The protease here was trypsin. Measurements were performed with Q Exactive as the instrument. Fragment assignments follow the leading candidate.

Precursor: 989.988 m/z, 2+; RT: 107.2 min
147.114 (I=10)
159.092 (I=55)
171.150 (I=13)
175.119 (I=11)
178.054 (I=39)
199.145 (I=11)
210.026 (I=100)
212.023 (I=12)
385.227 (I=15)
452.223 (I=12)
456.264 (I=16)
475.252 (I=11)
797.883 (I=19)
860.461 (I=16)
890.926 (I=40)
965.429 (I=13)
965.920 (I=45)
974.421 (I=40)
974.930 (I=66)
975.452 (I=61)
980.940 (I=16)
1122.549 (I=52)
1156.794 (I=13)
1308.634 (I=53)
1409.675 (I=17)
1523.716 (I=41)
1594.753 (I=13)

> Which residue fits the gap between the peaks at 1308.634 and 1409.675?
Taking the difference yields 101.041, in agreement with threonine (T), residue mass 101.048.

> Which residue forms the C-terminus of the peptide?
K, lysine.

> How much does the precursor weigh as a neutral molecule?
1977.961 Da, obtained as 2 × (m/z − 1.00728).

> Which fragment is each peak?
  147.114 y1 +K
  475.252 y5
  860.461 y9
  1122.549 y11 +FD
  1308.634 y12 +W
  1409.675 y13 +T
  1523.716 y14 +N
  1594.753 y15 +A
  797.883 y15^2
  890.926 y16^2 +W
  199.145 b2 +VV
  385.227 b3 +W
  456.264 b4 +A
  171.150 a2
  159.092 immonium W

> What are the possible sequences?
VVWANTWFDAGKEADAAK (prob. 0.99)

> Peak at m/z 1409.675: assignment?
mz=1409.675; ion=y13; description=the last 13 residues (TWFDAGKEADAAK), charge 1+